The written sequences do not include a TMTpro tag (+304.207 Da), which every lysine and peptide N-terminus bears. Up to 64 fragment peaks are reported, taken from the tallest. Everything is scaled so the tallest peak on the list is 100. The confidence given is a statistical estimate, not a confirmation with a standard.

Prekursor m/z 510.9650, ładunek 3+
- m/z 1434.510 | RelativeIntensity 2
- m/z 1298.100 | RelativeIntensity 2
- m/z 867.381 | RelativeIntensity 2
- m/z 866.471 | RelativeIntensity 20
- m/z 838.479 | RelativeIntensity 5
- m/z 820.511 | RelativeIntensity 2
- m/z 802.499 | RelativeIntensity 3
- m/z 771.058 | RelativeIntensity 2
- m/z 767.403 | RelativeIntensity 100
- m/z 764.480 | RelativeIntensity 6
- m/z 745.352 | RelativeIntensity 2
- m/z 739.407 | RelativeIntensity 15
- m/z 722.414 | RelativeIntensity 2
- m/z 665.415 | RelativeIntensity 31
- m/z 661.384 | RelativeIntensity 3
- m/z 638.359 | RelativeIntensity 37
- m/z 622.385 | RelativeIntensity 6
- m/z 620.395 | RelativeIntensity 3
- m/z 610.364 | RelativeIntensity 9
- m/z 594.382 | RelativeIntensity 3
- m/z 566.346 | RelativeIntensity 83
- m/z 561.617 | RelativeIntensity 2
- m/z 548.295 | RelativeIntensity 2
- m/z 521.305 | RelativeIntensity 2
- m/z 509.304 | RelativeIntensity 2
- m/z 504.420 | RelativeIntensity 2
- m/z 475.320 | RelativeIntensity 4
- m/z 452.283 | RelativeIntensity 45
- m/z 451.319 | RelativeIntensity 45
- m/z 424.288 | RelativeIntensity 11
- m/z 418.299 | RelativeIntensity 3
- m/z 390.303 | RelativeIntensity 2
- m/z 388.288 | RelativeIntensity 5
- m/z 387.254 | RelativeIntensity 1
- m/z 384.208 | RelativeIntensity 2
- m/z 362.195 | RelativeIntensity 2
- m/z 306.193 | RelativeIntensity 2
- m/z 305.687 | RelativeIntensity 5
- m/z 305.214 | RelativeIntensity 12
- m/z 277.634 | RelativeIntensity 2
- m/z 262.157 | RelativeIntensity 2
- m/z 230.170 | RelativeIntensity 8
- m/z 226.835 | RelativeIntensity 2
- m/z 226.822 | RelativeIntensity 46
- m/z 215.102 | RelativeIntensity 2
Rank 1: FWEVVDK
Posterior probability: 0.99
Monoisotopic mass: 1529.8739 Da
Error: -0.5 ppm
Share of listed intensity explained: 77%
Cleavages seen: 6 of 6
From protein: Acetyl-coenzyme A synthetase (acsA, Q6MNF1)
Protein positions: 339-345
Precursor neutral mass: 1529.873 Da
Assignments: int. VD (215.102), whole tag (305.214), a_1 (424.288), y_1 (451.319), b_1 (452.283), y_2 (566.346), a_2 (610.364), b_2 (638.359), y_3 (665.415), a_3 (739.407), y_4 (764.480), b_3 (767.403), a_4 (838.479), b_4 (866.471)

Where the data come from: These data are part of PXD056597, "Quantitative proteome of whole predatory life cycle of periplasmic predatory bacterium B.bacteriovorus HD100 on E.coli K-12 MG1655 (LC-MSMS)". The sample was sourced from Bdellovibrio bacteriovorus HD100. Proteolysis was carried out with trypsin. Instrument used: Orbitrap Fusion Lumos.